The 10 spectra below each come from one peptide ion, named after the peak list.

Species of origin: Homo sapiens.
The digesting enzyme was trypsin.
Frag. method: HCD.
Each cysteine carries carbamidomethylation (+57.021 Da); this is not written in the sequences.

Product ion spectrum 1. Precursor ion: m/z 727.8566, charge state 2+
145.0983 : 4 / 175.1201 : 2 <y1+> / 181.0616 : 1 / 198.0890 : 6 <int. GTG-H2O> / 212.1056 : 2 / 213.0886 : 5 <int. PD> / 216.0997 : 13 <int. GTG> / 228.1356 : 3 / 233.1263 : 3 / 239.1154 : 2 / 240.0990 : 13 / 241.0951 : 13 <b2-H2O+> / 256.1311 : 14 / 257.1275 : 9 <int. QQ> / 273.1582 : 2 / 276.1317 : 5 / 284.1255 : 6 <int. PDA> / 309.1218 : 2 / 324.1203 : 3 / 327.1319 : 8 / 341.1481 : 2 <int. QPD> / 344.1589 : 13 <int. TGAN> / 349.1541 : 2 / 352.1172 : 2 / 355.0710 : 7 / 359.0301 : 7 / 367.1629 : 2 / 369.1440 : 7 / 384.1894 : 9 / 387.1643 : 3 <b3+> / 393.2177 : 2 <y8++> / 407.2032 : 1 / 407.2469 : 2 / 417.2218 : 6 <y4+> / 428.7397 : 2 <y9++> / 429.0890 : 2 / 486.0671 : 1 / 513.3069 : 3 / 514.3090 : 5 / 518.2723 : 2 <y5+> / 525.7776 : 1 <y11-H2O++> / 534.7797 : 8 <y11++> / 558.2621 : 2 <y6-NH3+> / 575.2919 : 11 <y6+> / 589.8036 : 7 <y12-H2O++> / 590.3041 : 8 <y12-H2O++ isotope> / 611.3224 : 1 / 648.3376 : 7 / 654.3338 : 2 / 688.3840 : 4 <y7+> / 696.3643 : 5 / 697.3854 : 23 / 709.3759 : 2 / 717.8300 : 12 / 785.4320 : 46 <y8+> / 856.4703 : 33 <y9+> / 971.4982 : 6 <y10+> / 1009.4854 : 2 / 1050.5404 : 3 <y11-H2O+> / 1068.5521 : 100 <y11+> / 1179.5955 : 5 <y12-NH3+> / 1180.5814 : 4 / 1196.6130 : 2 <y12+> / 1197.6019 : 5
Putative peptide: [+43.0058]-SQQPDAPLGTGANR (0.99)
PTMs: carbamylation on the N-terminus
Error: +5.3 ppm
Backbone bonds with an ion: 10 of 13
Order taken from the database: S1-Q2, G11-N13

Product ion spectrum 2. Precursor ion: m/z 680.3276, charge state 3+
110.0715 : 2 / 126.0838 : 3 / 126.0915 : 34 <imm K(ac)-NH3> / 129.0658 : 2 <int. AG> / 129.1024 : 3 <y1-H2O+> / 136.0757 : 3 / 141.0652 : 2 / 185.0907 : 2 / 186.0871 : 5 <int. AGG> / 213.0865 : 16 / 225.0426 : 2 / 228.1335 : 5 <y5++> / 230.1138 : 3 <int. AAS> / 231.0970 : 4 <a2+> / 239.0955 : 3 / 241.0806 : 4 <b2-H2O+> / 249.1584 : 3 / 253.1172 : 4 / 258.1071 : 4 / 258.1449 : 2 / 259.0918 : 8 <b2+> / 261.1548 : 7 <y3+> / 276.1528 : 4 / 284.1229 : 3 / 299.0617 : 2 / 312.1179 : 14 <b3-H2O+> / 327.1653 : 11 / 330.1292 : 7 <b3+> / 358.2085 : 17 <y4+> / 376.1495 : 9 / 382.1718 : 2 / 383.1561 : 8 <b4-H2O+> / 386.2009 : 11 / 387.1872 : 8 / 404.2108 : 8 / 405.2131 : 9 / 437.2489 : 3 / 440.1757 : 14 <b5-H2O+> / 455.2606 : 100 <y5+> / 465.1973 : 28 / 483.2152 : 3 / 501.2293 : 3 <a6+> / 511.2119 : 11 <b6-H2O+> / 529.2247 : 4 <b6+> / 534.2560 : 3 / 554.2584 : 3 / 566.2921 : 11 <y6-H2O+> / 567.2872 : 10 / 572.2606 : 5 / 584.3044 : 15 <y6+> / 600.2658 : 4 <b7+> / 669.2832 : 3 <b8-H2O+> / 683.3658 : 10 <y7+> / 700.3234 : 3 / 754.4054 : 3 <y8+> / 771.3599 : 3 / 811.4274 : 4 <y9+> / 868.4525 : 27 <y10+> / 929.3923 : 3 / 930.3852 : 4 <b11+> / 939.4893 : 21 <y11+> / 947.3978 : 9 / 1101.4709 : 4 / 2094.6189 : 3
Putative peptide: EEAAGAASGEGK[+42.0106]AGGAVEPPGGK (0.99)
PTMs: acetylation on K12
Error: +0.3 ppm
Backbone bonds with an ion: 14 of 22
Order taken from the database: A4-A6, S8-G11, G21-K23

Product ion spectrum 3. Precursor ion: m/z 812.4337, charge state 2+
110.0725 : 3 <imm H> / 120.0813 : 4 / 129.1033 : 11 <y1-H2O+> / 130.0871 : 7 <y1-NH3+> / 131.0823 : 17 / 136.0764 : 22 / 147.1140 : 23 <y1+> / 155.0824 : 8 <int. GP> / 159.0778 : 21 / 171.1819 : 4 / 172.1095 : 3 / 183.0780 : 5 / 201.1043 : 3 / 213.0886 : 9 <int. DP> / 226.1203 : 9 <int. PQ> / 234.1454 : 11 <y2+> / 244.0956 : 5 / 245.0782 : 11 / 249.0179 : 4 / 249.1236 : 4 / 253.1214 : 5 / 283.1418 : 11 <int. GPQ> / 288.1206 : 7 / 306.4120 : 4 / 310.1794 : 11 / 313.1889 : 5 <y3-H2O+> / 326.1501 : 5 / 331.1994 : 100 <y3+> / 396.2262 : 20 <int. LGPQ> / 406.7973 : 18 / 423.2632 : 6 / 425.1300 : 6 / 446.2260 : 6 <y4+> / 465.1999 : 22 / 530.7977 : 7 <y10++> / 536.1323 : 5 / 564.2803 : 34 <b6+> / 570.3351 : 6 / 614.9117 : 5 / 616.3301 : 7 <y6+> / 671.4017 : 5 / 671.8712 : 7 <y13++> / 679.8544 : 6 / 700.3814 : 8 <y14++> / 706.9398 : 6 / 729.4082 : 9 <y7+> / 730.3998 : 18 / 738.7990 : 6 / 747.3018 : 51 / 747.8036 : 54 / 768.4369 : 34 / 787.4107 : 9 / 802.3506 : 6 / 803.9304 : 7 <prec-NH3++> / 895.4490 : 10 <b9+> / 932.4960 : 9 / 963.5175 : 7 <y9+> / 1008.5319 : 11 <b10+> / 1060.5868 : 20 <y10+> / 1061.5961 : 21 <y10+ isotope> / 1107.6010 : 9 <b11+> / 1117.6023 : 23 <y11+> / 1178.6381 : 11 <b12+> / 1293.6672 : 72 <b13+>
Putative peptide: [-17.0265]-QLGPQGPPHLVADPSK (0.99)
PTMs: cyclisation to pyroglutamate on the N-terminus
Error: +6.9 ppm
Backbone bonds with an ion: 12 of 15
Order taken from the database: Q1-L2, P4-Q5, P8-H9

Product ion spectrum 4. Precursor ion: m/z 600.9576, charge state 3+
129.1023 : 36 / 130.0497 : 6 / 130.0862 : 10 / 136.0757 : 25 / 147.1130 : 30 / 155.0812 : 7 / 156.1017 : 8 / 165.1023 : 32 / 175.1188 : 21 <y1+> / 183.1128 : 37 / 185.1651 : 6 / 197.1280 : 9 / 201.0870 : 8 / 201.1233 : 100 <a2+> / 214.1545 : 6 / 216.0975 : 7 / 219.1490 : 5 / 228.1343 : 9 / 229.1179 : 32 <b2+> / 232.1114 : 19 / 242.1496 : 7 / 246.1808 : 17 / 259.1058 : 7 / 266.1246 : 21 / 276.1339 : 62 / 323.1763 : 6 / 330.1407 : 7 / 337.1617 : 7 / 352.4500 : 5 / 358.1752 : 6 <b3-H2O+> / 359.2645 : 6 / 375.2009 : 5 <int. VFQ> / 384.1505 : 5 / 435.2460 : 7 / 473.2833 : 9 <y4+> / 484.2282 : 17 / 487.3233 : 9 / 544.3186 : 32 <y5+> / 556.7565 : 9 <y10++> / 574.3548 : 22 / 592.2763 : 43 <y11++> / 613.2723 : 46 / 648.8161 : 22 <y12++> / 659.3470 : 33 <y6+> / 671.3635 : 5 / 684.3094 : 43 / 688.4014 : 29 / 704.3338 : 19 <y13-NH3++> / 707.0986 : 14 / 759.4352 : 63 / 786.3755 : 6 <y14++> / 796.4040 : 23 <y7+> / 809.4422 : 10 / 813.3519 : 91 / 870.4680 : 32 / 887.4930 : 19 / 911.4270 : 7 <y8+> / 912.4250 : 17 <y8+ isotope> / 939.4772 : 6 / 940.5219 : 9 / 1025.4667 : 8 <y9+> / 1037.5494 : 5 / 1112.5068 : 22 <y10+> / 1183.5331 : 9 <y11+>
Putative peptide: EVFQIASNDHDAAINR selected as M+1 (0.90)
PTMs: none
Backbone bonds with an ion: 11 of 15
Order taken from the database: E1-V2, F3-Q4, A13-N15

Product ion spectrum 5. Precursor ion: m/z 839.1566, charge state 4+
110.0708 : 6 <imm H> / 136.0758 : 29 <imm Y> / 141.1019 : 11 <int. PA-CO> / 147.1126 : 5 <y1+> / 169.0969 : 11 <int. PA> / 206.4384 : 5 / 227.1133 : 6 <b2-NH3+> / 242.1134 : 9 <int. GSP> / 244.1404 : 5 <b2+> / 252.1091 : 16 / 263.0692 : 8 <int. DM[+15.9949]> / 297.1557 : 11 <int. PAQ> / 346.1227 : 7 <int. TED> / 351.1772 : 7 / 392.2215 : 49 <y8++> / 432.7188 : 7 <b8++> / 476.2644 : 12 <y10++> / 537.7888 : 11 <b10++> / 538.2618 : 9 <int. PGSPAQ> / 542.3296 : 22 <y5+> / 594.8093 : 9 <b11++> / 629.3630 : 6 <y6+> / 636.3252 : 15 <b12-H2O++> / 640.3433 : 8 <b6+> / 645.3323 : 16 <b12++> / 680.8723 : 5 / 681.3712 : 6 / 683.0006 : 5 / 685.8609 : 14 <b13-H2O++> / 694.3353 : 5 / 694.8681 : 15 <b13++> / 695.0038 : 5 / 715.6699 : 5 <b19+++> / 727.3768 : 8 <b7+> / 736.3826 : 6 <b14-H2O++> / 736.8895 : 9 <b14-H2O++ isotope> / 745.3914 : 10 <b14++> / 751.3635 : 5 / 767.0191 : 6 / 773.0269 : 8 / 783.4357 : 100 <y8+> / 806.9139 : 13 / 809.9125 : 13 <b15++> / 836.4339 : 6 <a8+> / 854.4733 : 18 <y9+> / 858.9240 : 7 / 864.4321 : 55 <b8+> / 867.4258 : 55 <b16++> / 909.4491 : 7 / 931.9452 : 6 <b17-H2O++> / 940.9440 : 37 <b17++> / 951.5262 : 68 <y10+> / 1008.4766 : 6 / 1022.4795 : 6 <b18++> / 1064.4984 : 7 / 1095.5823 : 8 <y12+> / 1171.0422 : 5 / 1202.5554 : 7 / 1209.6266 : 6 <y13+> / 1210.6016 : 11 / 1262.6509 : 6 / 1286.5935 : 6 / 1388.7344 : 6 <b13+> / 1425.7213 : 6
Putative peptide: SRPEAVSHPLNTVTEDM[+15.9949]YTNGSPAPGSPAQVK (0.99)
PTMs: oxidation on M17
Error: -0.6 ppm
Backbone bonds with an ion: 21 of 31
Order taken from the database: S1-R2, P3-V6, P9-L10, G21-S22, P25-G26, P28-V31

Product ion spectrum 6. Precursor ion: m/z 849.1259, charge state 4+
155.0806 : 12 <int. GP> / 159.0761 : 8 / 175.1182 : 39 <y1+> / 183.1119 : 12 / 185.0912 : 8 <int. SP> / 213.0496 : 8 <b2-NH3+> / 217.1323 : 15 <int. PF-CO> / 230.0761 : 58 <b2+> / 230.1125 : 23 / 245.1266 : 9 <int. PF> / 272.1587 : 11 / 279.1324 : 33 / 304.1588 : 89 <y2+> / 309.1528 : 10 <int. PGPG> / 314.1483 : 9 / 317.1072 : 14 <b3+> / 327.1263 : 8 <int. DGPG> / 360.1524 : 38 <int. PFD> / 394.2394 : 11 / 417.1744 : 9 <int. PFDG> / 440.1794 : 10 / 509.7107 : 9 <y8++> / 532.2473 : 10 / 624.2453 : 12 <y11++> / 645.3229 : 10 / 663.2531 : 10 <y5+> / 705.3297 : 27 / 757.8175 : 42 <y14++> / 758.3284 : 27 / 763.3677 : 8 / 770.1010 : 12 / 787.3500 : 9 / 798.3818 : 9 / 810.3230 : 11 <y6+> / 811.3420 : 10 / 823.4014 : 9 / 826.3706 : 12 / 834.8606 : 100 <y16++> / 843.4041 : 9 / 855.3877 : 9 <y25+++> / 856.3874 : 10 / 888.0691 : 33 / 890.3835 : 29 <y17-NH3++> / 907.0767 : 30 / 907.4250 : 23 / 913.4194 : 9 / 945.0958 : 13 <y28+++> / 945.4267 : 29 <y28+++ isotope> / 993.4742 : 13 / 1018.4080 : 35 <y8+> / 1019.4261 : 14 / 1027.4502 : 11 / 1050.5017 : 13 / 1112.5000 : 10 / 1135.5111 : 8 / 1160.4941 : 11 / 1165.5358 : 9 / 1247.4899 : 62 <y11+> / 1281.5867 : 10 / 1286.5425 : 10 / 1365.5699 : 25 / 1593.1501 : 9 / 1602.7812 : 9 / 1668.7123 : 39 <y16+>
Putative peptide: DNSPFDGPGGNLAHAFQPGPGIGGDAHFDEDER (0.90)
PTMs: none
Error: +0.8 ppm
Backbone bonds with an ion: 12 of 32
Order taken from the database: D1-N2, P4-F5, D6-P8, G9-Q17, P18-G19, P20-I22, G23-D25, A26-H27, D29-D31

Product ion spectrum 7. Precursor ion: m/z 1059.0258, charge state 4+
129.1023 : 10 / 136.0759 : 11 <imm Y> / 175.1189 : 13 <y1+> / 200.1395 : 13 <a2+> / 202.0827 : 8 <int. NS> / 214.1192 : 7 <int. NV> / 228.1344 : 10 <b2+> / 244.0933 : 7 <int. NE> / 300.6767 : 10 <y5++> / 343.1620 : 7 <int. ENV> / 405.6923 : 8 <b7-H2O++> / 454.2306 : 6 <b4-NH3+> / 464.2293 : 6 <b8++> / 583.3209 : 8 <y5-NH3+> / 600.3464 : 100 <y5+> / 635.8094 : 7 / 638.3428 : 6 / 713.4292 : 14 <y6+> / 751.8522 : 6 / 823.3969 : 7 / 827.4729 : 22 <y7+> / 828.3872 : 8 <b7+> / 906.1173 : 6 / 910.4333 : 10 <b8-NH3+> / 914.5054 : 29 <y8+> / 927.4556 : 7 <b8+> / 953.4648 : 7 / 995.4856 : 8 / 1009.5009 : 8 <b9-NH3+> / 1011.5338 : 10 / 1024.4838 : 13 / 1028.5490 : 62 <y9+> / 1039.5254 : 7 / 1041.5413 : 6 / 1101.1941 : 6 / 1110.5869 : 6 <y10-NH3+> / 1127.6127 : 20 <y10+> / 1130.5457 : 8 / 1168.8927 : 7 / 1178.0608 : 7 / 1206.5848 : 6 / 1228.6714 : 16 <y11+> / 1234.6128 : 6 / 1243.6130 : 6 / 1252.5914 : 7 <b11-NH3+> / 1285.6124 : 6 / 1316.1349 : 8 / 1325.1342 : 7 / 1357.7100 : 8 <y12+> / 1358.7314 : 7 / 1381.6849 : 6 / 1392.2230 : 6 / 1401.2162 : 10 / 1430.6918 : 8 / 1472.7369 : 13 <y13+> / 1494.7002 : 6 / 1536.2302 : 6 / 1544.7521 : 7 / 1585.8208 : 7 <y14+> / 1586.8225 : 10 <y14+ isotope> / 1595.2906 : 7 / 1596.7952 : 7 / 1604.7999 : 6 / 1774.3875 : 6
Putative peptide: QVKDNENVVNEYSSELEKHQLYIDETVNSNIPTNLR selected as M+1 (0.90)
PTMs: none
Backbone bonds with an ion: 14 of 35
Order taken from the database: Q1-V2, K3-N7, V9-Y22, P32-L35

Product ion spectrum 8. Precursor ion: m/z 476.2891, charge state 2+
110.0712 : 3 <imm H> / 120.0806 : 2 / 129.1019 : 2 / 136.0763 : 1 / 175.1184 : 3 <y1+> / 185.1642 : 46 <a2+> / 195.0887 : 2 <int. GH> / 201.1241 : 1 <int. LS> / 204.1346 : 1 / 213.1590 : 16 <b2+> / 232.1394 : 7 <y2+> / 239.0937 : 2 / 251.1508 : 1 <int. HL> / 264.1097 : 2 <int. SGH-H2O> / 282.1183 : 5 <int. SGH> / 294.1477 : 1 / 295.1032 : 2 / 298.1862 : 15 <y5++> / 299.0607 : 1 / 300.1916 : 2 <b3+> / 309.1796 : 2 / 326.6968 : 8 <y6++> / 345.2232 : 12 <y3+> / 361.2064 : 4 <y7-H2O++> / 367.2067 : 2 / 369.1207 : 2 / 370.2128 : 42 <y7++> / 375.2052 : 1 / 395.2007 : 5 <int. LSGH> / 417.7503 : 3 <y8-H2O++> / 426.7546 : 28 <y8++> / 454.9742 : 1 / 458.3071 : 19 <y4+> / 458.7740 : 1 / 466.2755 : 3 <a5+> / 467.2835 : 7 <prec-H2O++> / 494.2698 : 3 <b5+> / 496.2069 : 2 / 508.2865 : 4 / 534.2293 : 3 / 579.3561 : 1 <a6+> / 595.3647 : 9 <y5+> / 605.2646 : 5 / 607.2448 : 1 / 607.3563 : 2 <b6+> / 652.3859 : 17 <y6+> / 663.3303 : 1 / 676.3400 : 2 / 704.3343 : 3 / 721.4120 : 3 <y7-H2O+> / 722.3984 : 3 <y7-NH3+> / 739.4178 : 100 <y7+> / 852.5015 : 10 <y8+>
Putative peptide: VLSGHLLGR (0.99)
PTMs: none
Error: -2.6 ppm
Backbone bonds with an ion: 8 of 8
Order taken from the database: none

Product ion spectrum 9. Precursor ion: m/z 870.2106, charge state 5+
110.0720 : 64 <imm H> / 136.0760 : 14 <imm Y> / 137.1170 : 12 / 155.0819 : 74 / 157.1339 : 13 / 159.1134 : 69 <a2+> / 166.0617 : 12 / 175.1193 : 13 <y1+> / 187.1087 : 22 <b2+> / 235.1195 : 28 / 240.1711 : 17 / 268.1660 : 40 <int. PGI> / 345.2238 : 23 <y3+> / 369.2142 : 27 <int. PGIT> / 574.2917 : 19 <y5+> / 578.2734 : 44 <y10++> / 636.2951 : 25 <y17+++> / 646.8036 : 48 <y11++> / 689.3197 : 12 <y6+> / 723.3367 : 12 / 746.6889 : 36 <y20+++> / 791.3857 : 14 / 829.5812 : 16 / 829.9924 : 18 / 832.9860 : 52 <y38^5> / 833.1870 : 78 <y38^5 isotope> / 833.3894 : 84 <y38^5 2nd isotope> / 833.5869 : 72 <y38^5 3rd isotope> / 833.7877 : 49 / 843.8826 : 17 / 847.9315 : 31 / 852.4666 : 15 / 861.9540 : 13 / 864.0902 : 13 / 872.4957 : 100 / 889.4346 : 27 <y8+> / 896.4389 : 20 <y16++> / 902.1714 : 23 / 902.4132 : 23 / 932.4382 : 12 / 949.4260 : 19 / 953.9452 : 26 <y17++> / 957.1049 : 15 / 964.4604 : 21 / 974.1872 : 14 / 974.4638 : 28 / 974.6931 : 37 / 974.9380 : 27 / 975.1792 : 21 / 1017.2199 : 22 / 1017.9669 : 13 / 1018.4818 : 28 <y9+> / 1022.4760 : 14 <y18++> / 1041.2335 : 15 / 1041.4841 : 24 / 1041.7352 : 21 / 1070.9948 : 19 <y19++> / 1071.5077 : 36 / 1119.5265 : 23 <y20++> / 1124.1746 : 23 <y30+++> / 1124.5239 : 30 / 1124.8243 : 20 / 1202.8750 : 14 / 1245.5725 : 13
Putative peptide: SVPGITSTPHPMDHPSAFYSPPHN[+0.9840]GLLTDHHESLDNDVAR (0.90)
PTMs: deamidation on N24
Error: +1.8 ppm
Backbone bonds with an ion: 15 of 39
Order taken from the database: S1-V2, P3-H10, P11-S20, G25-D29, S33-L34, N36-D37, V38-A39

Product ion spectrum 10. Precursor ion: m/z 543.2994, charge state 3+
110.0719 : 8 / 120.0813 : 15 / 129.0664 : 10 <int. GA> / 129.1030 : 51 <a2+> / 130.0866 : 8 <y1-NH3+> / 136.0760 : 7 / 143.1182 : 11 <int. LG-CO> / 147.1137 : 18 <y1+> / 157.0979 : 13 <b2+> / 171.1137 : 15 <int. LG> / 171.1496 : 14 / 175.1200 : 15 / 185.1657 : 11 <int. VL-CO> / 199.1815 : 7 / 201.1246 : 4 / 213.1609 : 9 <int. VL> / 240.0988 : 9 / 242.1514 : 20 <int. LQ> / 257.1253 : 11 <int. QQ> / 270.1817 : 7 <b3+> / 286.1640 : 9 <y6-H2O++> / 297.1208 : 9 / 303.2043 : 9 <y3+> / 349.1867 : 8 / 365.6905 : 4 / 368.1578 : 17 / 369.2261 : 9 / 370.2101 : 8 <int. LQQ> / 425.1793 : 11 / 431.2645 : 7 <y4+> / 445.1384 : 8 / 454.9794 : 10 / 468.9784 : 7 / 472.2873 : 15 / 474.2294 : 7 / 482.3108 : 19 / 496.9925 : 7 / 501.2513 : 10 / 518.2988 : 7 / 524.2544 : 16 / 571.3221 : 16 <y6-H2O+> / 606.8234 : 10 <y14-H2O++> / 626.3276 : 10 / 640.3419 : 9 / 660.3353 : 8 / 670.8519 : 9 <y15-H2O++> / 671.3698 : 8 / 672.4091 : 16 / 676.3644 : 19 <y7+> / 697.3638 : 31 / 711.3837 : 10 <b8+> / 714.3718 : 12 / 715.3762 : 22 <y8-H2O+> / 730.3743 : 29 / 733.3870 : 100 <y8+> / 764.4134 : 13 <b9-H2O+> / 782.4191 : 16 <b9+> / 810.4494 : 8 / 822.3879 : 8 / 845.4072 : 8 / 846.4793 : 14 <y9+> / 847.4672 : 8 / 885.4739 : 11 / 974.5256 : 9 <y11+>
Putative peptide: GVLQQGAGALGSSAQGVK (0.99)
PTMs: none
Error: +4.6 ppm
Backbone bonds with an ion: 10 of 17
Order taken from the database: G1-V2, Q4-A7, S12-A14, G16-V17